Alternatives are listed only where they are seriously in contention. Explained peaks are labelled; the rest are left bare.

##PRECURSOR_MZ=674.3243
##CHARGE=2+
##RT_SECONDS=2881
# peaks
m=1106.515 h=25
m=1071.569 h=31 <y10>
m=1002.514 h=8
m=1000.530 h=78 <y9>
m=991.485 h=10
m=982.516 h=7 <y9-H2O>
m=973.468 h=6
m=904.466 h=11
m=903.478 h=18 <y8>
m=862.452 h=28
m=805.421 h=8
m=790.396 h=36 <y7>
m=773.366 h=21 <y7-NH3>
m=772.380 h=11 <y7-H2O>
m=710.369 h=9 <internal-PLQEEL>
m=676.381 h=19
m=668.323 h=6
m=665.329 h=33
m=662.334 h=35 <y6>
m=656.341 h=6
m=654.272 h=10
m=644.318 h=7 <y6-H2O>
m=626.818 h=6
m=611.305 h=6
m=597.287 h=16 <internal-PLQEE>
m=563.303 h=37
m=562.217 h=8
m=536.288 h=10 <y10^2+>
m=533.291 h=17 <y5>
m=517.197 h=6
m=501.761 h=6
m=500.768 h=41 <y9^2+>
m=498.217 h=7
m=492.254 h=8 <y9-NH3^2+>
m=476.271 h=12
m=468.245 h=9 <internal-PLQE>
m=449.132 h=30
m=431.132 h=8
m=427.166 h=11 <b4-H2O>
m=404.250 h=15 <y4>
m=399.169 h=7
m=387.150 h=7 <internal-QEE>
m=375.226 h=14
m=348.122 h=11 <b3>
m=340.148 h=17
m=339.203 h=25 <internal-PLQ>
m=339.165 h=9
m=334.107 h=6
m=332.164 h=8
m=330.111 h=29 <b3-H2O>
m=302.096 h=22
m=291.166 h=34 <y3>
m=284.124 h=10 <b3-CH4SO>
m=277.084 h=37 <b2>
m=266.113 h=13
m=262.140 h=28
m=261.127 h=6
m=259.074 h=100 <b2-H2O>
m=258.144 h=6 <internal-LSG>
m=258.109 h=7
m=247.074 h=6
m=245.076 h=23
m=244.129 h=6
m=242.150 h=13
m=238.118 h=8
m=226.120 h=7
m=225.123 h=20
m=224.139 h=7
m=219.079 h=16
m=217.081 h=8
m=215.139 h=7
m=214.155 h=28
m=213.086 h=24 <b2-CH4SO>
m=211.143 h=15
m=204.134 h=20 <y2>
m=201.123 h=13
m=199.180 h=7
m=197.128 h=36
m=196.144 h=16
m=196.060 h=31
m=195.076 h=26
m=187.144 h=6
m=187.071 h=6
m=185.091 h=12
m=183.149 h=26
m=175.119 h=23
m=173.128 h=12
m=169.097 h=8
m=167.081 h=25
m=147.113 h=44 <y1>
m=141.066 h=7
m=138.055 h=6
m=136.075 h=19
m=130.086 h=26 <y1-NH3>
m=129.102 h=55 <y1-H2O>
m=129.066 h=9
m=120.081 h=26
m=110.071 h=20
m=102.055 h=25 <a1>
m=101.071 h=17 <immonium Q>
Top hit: EM[+15.9949]APLQEELSGK
Confidence: 99%
Elemental formula: C56H94N14O22S; Monoisotopic mass: 1346.6388 Da; Error: -3.5 ppm; Matched intensity: 48%; Cleavages seen: 10 of 11; Protein: FYVE and coiled-coil domain-containing protein 1 (FYCO1, Q9BQS8); Location: 451-462; Protein's organism: Homo sapiens; Measured neutral mass: 1346.634 Da
Probably co-isolated: QLDEGEISTIDK (2+, m/z 674.33): 242.150 b2, 262.140 y2, 375.226 y3, 476.271 y4, 563.303 y5, 862.452 y8, 1106.515 y10

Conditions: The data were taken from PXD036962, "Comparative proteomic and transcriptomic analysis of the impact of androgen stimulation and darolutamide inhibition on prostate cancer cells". The origin of the sample is Homo sapiens. Sample conditions: strain: VCaP; material: prostate cancer cell line. The digest was prepared with trypsin. Acquisition: HCD on Q Exactive Plus.